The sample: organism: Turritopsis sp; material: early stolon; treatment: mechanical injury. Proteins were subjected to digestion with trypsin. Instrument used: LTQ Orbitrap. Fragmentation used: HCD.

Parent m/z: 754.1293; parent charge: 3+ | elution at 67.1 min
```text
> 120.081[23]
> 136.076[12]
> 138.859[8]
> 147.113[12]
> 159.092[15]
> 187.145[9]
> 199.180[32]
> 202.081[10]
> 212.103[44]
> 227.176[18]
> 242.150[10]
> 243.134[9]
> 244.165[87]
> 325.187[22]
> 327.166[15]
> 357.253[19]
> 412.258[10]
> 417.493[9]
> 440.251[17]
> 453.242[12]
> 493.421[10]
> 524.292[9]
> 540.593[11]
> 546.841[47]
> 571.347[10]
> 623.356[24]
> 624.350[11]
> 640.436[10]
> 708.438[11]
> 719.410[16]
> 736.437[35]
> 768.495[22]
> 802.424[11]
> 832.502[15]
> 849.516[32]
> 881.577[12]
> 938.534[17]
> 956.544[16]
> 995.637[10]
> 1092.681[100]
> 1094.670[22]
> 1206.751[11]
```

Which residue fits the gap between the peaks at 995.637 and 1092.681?
A residue mass of 97.053, that of proline (P), matches the observed gap of 97.044.

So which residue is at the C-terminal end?
Lysine, written K.

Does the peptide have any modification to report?
No.

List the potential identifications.
LLSGVTIASGGVLPNIQAVLLPK
ID confidence: 99%
Next best: none

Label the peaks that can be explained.
147.113 y1, 199.180 a2, 202.081 int. SGG, 212.103 int. PN, 227.176 b2, 242.150 int. IQ, 244.165 y2, 325.187 int. LPN, 357.253 y3, 412.258 int. IQAV, 546.841 y10^2, 571.347 b6, 623.356 int. PNIQAV, 640.436 y6, 768.495 y7, 881.577 y8, 938.534 b11-18, 956.544 b11, 995.637 y9, 1092.681 y10

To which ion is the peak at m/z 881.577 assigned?
m/z 881.577 represents y8, namely the last 8 residues (IQAVLLPK), charge 1+.

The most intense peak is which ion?
The signal at m/z 1092.681 is annotated y10: the last 10 residues (PNIQAVLLPK), charge 1+.

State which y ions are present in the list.
y1, y2, y3, y6, y7, y8, y9 and y10.

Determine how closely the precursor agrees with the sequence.
With a calculated m/z of 754.1261, the error comes to +4.2 ppm.